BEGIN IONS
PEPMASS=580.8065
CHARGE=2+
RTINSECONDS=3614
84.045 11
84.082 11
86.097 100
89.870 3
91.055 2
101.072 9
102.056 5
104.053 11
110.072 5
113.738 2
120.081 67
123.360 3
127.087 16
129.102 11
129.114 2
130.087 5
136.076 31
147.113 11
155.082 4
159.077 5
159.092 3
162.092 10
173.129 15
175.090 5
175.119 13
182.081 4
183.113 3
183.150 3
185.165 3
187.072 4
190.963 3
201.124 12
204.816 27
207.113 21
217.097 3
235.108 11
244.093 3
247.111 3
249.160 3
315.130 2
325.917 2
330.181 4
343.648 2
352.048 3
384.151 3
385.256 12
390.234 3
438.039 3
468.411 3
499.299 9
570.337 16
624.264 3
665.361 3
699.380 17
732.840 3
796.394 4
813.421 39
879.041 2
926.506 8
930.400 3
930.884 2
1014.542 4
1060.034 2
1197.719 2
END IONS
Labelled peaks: 175.119 y1 | 385.256 y3 | 499.299 y4 | 570.337 y5 | 699.380 y6 | 813.421 y7 | 926.506 y8 | 235.108 b2 | 796.394 y7-17 | 217.097 b2-18 | 330.181 b3-18 | 207.113 a2 | 173.129 internal-SI-28 | 183.113 internal-SI-18 | 201.124 internal-SI | 244.093 internal-NE | 315.130 internal-NEA | 84.045 immonium E-18 | 86.097 immonium L/I | 102.056 immonium E | 120.081 immonium F | 129.114 immonium R
Candidate: FSINEANPIR
Confidence: confident
Modifications: none
Error: -0.1 ppm
Matched intensity: 61%
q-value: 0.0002
Measured neutral mass: 1159.598 Da
Order not fixed by the main ion series: F1-S2, P8-I9

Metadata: Proteolysis was carried out with trypsin. Acquired on Q Exactive.